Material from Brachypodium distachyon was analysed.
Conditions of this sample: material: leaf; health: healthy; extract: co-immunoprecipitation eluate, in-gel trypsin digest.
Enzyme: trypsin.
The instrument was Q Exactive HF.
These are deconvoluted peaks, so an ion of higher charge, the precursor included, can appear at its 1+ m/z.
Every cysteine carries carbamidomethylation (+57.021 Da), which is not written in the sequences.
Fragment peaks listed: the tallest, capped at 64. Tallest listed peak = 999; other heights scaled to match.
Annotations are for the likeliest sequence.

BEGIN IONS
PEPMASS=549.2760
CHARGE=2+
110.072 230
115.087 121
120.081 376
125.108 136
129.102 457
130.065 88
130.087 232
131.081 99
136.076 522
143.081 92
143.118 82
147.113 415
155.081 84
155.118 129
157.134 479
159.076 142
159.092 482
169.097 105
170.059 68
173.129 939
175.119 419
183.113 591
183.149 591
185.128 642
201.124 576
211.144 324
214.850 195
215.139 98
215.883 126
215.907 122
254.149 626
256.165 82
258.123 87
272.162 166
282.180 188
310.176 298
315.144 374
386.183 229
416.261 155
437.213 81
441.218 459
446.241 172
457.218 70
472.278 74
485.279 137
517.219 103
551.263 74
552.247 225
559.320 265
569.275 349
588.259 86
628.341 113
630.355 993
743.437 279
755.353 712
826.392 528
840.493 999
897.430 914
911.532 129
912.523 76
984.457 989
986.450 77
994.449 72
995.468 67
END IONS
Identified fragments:
115.09  int AA-CO
129.10  y1-H2O
130.09  y1-NH3
131.08  int SA-CO
136.08  immonium Y
143.08  int AA
147.11  y1
159.08  int SA
159.09  immonium W
173.13  a2
183.11  b2-H2O
201.12  b2
254.15  b3-H2O
258.12  int AW
272.16  b3
310.18  y2
315.14  int WQ
386.18  int AWQ
441.22  y3
457.22  int AAWQ
517.22  int AWQM
551.26  y4-H2O
552.25  y4-NH3
569.28  y4
755.35  y5
826.39  y6
897.43  y7
984.46  y8
Potential peptides:
- LSAAWQMYK (confidence 99%)
Elemental formula: C51H76N12O13S
Monoisotopic mass: 1096.5376 Da
Explained intensity: 57%
Bonds covered: 8 of 8
Observed mass: 1096.537 Da
Stretches of unproven order: none